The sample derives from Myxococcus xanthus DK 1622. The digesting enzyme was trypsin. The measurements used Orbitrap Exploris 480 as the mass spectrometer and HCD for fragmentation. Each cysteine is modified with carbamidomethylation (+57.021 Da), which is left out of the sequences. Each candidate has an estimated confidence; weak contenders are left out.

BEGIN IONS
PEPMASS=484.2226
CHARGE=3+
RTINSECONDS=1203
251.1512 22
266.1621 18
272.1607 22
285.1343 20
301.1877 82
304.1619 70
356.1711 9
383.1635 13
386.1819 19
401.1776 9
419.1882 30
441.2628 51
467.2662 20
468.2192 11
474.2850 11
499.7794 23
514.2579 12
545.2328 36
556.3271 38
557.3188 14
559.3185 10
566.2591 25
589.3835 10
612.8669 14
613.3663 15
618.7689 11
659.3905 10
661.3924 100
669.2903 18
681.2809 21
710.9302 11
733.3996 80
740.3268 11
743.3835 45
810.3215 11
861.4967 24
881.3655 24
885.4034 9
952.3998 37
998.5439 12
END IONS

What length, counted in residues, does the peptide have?
The peptide has 12 residues.

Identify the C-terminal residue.
Arginine (R)

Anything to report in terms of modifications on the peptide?
No reportable modification.

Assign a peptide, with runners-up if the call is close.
{"LTFHAAEDFDER": "99%"}

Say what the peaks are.
y2	304.1619
int FHA	356.1711
int TFH	386.1819
y3-H2O	401.1776
y3	419.1882
y9²⁺	545.2328
y4	566.2591
y10²⁺	618.7689
y11²⁺	669.2903
y5	681.2809
y6	810.3215
y7	881.3655
b8	885.4034
y8	952.3998

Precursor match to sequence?
Calculation gives m/z 484.2248, hence an error of -4.5 ppm.